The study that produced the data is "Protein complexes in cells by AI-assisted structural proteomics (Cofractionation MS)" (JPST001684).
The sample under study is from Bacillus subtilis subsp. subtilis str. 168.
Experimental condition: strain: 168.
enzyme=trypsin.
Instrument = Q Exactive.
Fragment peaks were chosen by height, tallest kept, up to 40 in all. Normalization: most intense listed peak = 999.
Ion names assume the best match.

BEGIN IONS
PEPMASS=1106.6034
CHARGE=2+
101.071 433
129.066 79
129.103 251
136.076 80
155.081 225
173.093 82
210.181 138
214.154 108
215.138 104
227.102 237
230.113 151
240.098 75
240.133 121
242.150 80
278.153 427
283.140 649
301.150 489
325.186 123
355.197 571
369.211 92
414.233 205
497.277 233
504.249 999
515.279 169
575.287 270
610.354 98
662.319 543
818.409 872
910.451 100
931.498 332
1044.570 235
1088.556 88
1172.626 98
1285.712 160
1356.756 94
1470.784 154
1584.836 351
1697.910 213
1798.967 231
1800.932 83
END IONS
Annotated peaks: 278.153 y2, 504.249 y4, 575.287 y5, 662.319 y6, 818.409 y8, 931.498 y9, 1044.570 y10, 1172.626 y11, 1285.712 y12, 1356.756 y13, 1470.784 y14, 1584.836 y15, 1697.910 y16, 1798.967 y17, 173.093 b2, 301.150 b3, 414.233 b4, 515.279 b5, 155.081 b2-H2O, 283.140 b3-H2O, 497.277 b5-H2O, 610.354 b6-H2O, 910.451 b9-NH3, 214.154 int(QI-CO), 215.138 int(IT), 227.102 int(PE), 230.113 int(TQ), 242.150 int(QI), 355.197 int(PEK), 101.071 Imm-Q
Suggested sequence: ATQITLNNALQLIGVSAPEKM
Confidence in the match: secure
Formula: C96H166N26O31S | Calculated mass: 2211.1933 Da | Mass error: -0.5 ppm | Cleavages seen: 16 of 20 | Source protein: Arginine--tRNA ligase (argS, P46906) | Organism: Bacillus subtilis | Observed mass: 2211.192 Da | Order not shown by the fragments: A1-T2, G14-V15, P18-E19, K20-M21